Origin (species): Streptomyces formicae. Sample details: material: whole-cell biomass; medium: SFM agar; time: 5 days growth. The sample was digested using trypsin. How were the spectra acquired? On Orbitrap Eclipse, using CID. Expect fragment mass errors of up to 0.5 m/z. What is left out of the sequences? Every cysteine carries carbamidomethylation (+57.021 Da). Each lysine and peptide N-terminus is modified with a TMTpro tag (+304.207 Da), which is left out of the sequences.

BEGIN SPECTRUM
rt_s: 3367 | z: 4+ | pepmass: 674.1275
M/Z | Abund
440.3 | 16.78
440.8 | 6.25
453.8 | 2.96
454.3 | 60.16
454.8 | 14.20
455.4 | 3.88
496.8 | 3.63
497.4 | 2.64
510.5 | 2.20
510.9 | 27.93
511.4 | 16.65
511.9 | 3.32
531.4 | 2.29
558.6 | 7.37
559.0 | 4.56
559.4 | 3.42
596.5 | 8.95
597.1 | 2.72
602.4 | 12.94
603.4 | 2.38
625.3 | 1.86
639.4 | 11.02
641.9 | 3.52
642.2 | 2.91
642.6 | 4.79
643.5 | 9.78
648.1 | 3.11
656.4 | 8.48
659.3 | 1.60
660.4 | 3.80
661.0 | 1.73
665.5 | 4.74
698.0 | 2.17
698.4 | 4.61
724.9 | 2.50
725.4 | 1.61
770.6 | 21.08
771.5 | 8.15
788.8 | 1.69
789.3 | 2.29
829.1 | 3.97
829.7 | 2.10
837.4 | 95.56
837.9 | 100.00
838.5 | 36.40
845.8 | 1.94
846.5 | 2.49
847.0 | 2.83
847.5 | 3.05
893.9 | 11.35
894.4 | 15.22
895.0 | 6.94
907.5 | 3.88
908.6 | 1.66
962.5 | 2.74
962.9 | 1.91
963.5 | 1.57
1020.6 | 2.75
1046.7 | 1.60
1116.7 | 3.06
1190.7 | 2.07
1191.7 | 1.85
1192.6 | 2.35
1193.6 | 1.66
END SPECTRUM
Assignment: LLAPAHLPQEQSQRPGHVPSAR [firm]
Modifications: only the fixed ones; Elemental formula: C112[13C]7H194N36[15N]2O33; Calculated mass: 2692.4846 Da; Error: -1.4 ppm; Share of listed intensity explained: 45%; Bonds covered: 7 of 21; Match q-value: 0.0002
Peak identities: y12++ at 660.4; y13++ at 724.9; y15++ at 837.9; y16++ at 894.4; y17++ at 962.5; b2 at 531.4; b3 at 602.4; b5 at 770.6; b6 at 907.5; b6++ at 454.3; b7 at 1020.6; b7++ at 510.9; y11++ or y16+++ at 596.5; b3 isotope at 603.4; b5 isotope at 771.5; b6 isotope at 908.6